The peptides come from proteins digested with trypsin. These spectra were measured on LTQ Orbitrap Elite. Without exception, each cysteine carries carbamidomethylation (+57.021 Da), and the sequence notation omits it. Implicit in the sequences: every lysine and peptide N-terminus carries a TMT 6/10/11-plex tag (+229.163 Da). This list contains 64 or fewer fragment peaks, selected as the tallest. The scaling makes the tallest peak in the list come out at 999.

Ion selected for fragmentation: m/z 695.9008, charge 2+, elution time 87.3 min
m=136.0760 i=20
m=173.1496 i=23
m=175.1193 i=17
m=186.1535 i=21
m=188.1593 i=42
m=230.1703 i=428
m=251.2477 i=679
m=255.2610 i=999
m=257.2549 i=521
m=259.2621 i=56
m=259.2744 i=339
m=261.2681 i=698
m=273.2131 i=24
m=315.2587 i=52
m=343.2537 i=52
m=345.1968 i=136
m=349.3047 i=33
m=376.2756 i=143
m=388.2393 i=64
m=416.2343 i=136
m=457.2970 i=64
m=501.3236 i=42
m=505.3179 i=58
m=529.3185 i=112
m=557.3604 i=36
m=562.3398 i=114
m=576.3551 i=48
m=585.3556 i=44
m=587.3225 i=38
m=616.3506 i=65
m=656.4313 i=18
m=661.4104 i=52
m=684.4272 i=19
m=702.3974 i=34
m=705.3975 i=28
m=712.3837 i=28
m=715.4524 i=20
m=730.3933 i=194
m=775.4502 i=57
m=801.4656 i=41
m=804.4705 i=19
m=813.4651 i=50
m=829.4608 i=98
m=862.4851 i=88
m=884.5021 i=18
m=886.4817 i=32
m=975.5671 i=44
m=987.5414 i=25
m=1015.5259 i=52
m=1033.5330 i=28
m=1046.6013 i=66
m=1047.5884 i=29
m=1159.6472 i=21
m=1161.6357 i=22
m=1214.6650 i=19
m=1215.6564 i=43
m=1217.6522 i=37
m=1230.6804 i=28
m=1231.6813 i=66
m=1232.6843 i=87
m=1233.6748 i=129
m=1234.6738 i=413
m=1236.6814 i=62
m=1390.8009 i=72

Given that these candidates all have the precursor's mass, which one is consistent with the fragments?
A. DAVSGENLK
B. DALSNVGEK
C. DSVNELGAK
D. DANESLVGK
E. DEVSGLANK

B fits best.

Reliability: 0.99
Peak identities:
230.17  cleaved tag
345.20  b(1)+
376.28  y(1)+
388.24  a(2)+
416.23  b(2)+
501.32  a(3)+
505.32  y(2)+
529.32  b(3)+
562.34  y(3)+
616.35  b(4)+
661.41  y(4)+
702.40  a(5)+
712.38  b(5)-H2O+
730.39  b(5)+
775.45  y(5)+
801.47  a(6)+
829.46  b(6)+
862.49  y(6)+
886.48  b(7)+
975.57  y(7)+
1015.53  b(8)+
1046.60  y(8)+
1390.80  prec+